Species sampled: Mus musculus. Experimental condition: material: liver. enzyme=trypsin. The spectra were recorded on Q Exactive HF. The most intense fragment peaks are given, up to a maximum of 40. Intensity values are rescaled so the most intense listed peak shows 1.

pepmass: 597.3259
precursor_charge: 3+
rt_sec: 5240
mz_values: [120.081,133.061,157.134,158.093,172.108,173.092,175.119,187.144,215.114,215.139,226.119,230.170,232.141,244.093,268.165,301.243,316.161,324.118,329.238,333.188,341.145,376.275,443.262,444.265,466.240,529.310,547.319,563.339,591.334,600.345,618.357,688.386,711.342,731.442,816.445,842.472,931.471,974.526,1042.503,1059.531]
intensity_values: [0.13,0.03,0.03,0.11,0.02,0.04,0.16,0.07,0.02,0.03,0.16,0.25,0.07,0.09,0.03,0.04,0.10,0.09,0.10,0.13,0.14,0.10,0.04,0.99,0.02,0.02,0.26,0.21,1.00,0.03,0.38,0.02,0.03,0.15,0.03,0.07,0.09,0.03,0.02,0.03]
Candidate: (tmt)-VDFPQDQLATLTGR - firm
Modified residues: a TMT 6/10/11-plex tag on the N-terminus | Calculated mass: 1788.9573 Da | Mass error: -0.8 ppm | Explained intensity: 93% | Bonds covered: 12 of 13 | Protein: Malate dehydrogenase, mitochondrial (Mdh2, P08249) | Species: Mus musculus | Order taken from the database: T10-L11
Annotated peaks:
- 120.081: Imm-F
- 158.093: y1-NH3+
- 173.092: int(AT)
- 175.119: y1+
- 187.144: int(TL-CO)
- 215.114: y2-NH3+
- 215.139: int(TL)
- 226.119: int(PQ)
- 230.170: cleaved tag
- 232.141: y2+
- 244.093: int(QD)
- 301.243: a1+
- 316.161: y3-NH3+
- 329.238: b1+
- 333.188: y3+
- 341.145: int(PQD)
- 444.265: b2+
- 529.310: y5-H2O+
- 547.319: y5+
- 563.339: a3+
- 591.334: b3+
- 600.345: y6-H2O+
- 618.357: y6+
- 688.386: b4+
- 731.442: y7+
- 816.445: b5+
- 842.472: y8-NH3+
- 931.471: b6+
- 974.526: y9+
- 1042.503: b7-NH3+
- 1059.531: b7+